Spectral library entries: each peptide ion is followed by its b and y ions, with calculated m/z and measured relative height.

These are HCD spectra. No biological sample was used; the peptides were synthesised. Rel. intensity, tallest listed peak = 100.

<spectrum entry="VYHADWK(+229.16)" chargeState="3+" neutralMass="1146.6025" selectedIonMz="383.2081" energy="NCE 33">
<masses>293.6346 374.7132 376.2757 443.2426 471.2350 524.7743 562.3550 586.2620 677.3820 748.4191</masses>
<heights>1 3 100 23 1 6 38 8 18 40</heights>
<annotation>"b(5)^2+" "y(4)^2+" "y(1)" "y(5)^2+" "b(4)" "y(6)^2+" "y(2)" "b(5)" "y(3)" "y(4)"</annotation>
</spectrum>

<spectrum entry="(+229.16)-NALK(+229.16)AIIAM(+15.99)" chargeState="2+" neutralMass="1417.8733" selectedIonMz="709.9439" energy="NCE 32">
<masses>166.0532 237.0903 344.2131 350.1744 415.2502 443.2997 478.8183 528.3343 535.3604 591.9023 627.4209 885.5922 891.5535 956.6293 1004.6376 1069.7134 1075.6747 1182.7975 1253.8346</masses>
<heights>6 9 6 2 6 9 34 6 87 100 66 4 3 6 1 8 1 4 2</heights>
<annotation>"y(1)" "y(2)" "b(1)" "y(3)" "b(2)" "b(4)^2+" "b(5)^2+" "b(3)" "b(6)^2+" "b(7)^2+" "b(8)^2+" "b(4)" "y(6)" "b(5)" "y(7)" "b(6)" "y(8)" "b(7)" "b(8)"</annotation>
</spectrum>

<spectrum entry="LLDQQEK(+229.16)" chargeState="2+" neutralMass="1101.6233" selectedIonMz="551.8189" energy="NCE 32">
<masses>227.1754 342.2024 376.2757 381.2214 438.7349 470.2609 495.2769 505.3183 598.3195 633.3769 727.3621 761.4355 876.4624 989.5465</masses>
<heights>38 20 70 7 7 7 6 100 7 86 4 26 87 5</heights>
<annotation>"b(2)" "b(3)" "y(1)" "y(4)^2+" "y(5)^2+" "b(4)" "y(6)^2+" "y(2)" "b(5)" "y(3)" "b(6)" "y(4)" "y(5)" "y(6)"</annotation>
</spectrum>

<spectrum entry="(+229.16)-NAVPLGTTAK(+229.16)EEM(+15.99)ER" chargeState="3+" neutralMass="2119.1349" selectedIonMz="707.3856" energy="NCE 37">
<masses>175.1190 304.1616 344.2131 415.2502 451.1969 514.3187 569.2922 580.2396 611.3714 619.8160 698.8506 706.4373 709.2821 724.4555 755.3926 770.9586 781.4769 803.9190 835.4799 853.4532 882.5247 888.9718 908.9976 973.5189 1054.6094 1606.8308</masses>
<heights>27 5 21 61 4 100 2 3 1 2 2 10 2 7 1 12 6 24 16 3 3 3 3 6 2 3</heights>
<annotation>"y(1)" "y(2)" "b(1)" "b(2)" "y(3)" "b(3)" "y(7)^2+" "y(4)" "b(4)" "y(8)^2+" "y(10)^2+" "b(10)^2+" "y(5)" "b(5)" "y(11)^2+" "b(11)^2+" "b(6)" "y(12)^2+" "b(12)^2+" "y(13)^2+" "b(7)" "y(14)^2+" "b(13)^2+" "b(14)^2+" "b(9)" "y(12)"</annotation>
</spectrum>

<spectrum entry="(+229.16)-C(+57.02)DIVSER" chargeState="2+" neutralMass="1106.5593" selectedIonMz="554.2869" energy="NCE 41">
<masses>175.1190 304.1616 391.1936 505.2278 603.3461 618.3119 717.3802 718.3730 804.4123</masses>
<heights>88 5 7 100 48 56 25 16 15</heights>
<annotation>"y(1)" "y(2)" "y(3)" "b(2)" "y(5)" "b(3)" "b(4)" "y(6)" "b(5)"</annotation>
</spectrum>

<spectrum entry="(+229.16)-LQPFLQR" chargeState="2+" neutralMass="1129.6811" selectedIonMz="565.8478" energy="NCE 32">
<masses>175.1190 303.1775 343.2543 416.2616 471.3128 563.3300 568.3656 660.3828 715.4340 788.4413 828.5181 956.5767</masses>
<heights>87 5 48 5 100 5 3 73 66 53 63 45</heights>
<annotation>"y(1)" "y(2)" "b(1)" "y(3)" "b(2)" "y(4)" "b(3)" "y(5)" "b(4)" "y(6)" "b(5)" "b(6)"</annotation>
</spectrum>

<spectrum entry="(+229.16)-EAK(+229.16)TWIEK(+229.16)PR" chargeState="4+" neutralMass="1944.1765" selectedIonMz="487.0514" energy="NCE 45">
<masses>175.1190 272.1717 315.2184 359.2128 379.7397 394.2575 430.2499 436.2818 444.7814 529.3214 529.6642 537.8210 558.6780 579.8453 591.0289 594.3631 629.4296 658.8843 758.4722 787.5078 871.5563 1057.6356 1074.6348 1158.6832</masses>
<heights>100 70 20 50 6 41 24 12 63 11 6 42 5 6 7 20 17 19 32 5 27 23 5 27</heights>
<annotation>"y(1)" "y(2)" "y(3)^2+" "b(1)" "y(4)^2+" "b(3)^2+" "b(2)" "y(5)^2+" "b(4)^2+" "y(6)^2+" "y(9)^3+" "b(5)^2+" "b(8)^3+" "y(7)^2+" "b(9)^3+" "b(6)^2+" "y(3)" "b(7)^2+" "y(4)" "b(3)" "y(5)" "y(6)" "b(5)" "y(7)"</annotation>
</spectrum>

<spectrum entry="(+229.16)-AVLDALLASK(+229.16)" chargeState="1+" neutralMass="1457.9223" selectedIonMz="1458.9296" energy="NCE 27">
<masses>376.2757 463.3078 534.3448 628.3867 647.4290 699.4238 760.5130 812.5079 831.5501 925.5920 996.6291 1083.6611 1158.7295</masses>
<heights>37 45 49 47 36 16 13 38 100 67 91 37 17</heights>
<annotation>"y(1)" "y(2)" "y(3)" "b(4)" "y(4)" "b(5)" "y(5)" "b(6)" "y(6)" "b(7)" "b(8)" "b(9)" "y(9)"</annotation>
</spectrum>